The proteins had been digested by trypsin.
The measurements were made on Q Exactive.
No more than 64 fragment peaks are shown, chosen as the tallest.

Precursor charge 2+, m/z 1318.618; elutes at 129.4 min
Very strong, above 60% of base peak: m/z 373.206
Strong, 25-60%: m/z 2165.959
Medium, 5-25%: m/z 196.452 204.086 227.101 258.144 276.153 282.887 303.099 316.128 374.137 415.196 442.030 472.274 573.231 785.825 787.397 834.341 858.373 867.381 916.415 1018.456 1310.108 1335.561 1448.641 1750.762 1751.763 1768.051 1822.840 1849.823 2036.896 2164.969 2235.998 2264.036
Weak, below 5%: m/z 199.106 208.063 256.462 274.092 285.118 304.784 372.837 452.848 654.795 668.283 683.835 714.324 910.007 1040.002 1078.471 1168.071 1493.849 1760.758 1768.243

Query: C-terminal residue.
Lysine, i.e. K.

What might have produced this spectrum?
(+42.01)-MEAQANFSREEINSTVWEVPEK 0.99

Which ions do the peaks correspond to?
mz,ion
373.206,y3
2165.959,b18 isotope
2264.036,b19
472.274,y4
2164.969,b18
1849.823,b16
1335.561,b11
227.101,internal PE
1448.641,b12
374.137,b3
787.397,y6
415.196,internal VWE
316.128,internal WE
1310.108,prec-NH3(2+)
1751.763,b15 isotope
916.415,b16-H2O(2+)
573.231,b5
303.099,b2
276.153,y2
258.144,y2-H2O
1750.762,b15
1018.456,b17(2+)
834.341,b7
199.106,internal PE-CO
668.283,b11(2+)

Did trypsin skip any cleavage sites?
The missed-cleavage count is 1, with no cut after R9.